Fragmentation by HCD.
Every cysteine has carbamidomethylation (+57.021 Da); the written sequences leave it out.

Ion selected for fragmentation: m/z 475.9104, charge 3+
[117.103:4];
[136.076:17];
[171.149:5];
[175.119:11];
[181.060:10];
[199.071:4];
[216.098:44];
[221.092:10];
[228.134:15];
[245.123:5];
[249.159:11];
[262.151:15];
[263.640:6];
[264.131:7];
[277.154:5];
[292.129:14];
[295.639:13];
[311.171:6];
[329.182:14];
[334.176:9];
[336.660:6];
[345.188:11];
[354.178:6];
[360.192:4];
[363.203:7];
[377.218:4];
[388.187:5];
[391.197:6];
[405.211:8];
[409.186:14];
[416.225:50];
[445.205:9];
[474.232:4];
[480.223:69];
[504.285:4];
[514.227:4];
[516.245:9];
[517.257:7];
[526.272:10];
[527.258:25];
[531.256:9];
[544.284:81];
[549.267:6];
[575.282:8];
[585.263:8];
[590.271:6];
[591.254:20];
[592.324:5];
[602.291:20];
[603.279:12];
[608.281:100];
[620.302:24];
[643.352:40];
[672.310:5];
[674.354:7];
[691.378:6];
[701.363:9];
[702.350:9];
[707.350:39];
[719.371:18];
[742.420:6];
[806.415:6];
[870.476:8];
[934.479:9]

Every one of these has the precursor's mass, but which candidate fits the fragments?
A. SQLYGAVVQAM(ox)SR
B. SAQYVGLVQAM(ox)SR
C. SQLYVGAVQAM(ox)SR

SQLYGAVVQAM(ox)SR (A). Matched b and y ions stand at 14 for A, 9 for B and 12 for C.

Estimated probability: 0.99
Assigned peaks: {"175.119": "y1 +R", "262.151": "y2 +S", "409.186": "y3 +M(ox)", "480.223": "y4 +A", "608.281": "y5 +Q", "707.350": "y6 +V", "354.178": "y6++", "806.415": "y7 +V", "934.479": "y9 +GA", "216.098": "b2 +SQ", "329.182": "b3 +L", "549.267": "b5 +YG", "620.302": "b6 +A", "719.371": "b7 +V", "245.123": "y2-NH3", "345.188": "y3-CH4SO", "416.225": "y4-CH4SO", "544.284": "y5-CH4SO", "590.271": "y5-H2O", "591.254": "y5-NH3", "295.639": "y5-H2O++", "643.352": "y6-CH4SO", "742.420": "y7-CH4SO", "870.476": "y9-CH4SO", "199.071": "b2-NH3", "311.171": "b3-H2O", "474.232": "b4-H2O", "531.256": "b5-H2O", "602.291": "b6-H2O", "603.279": "b6-NH3", "701.363": "b7-H2O", "702.350": "b7-NH3", "691.378": "a7", "221.092": "internal YG", "228.134": "internal VQ", "249.159": "internal LY-CO", "277.154": "internal LY", "292.129": "internal YGA", "334.176": "internal LYG", "391.197": "internal YGAV", "405.211": "internal QLY", "136.076": "immonium Y"}